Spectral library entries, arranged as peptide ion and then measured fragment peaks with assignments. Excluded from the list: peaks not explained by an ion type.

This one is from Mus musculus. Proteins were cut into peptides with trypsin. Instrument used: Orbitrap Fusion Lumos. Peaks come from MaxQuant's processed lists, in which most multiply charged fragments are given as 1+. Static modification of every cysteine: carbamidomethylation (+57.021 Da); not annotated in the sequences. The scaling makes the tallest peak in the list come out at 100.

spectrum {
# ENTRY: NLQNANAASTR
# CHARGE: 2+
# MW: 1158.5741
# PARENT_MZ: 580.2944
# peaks
200.14(50) [a2] | 228.13(16) [b2] | 243.11(5) [int. QN] | 356.19(14) [b3] | 363.20(11) [y3] | 434.24(13) [y4]
470.23(4) [b4] | 505.27(15) [y5] | 524.24(2) [b5-NH3] | 541.27(3) [b5] | 571.29(3) [precursor-H2O++] | 571.78(7) [precursor-NH3++]
619.31(26) [y6] | 690.35(27) [y7] | 804.40(88) [y8] | 914.44(19) [y9-H2O] | 915.42(18) [y9-NH3] | 932.45(100) [y9]
}
Probability correct: 99%

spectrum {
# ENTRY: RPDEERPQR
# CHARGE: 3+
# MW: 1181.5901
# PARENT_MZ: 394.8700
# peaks
175.12(2) [y1] | 369.19(4) [b3] | 388.87(1) [precursor-H2O+++] | 400.23(4) [y3] | 498.23(5) [b4] | 504.74(1) [b8++]
556.33(2) [y4] | 685.37(13) [y5] | 783.37(2) [b6] | 814.42(7) [y6] | 912.42(1) [y7-NH3] | 929.44(2) [y7]
1026.49(11) [y8] | 1182.59(100) [precursor]
}
Probability correct: 99%